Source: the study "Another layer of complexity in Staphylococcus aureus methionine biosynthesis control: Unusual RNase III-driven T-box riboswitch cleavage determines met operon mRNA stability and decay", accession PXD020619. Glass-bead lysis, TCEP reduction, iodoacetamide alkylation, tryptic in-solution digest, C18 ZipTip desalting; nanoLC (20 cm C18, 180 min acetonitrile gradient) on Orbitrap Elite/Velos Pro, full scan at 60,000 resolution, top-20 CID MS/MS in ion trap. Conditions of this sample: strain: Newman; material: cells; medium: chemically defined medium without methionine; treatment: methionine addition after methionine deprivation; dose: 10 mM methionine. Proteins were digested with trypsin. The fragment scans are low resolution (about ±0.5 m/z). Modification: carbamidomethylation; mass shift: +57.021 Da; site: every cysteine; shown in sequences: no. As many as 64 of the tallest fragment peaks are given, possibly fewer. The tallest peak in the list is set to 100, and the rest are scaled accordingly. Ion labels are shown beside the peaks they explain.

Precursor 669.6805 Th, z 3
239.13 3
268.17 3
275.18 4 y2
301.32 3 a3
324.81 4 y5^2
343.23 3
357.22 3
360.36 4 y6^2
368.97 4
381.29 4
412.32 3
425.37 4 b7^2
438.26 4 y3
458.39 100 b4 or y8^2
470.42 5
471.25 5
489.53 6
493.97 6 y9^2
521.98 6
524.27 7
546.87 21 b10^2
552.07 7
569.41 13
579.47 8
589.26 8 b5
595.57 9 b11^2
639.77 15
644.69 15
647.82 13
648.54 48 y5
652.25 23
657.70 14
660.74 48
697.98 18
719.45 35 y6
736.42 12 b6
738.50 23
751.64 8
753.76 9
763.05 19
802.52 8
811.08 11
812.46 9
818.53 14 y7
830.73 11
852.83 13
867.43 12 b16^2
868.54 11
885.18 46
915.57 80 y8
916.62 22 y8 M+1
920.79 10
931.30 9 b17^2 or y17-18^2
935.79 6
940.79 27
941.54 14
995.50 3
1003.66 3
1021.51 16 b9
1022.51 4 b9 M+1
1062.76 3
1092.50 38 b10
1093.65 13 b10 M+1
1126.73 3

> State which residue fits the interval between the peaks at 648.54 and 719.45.
Taking the difference yields 70.91, in agreement with alanine (A), residue mass 71.04.

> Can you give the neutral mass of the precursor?
Neutral mass: 2006.020 Da; formula: (m/z − 1.00728) × 3.

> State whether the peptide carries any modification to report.
None.

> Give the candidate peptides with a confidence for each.
KAEEMFLGDAPVAPIYQK - almost certain

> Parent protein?
Uncharacterized protein (NWMN_0860, A0A0H3K7T7), residues 492 to 509.

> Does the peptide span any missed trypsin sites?
The sequence shows 1: after K1.

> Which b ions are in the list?
b5, b6, b7, b9, b10, b11 and b16.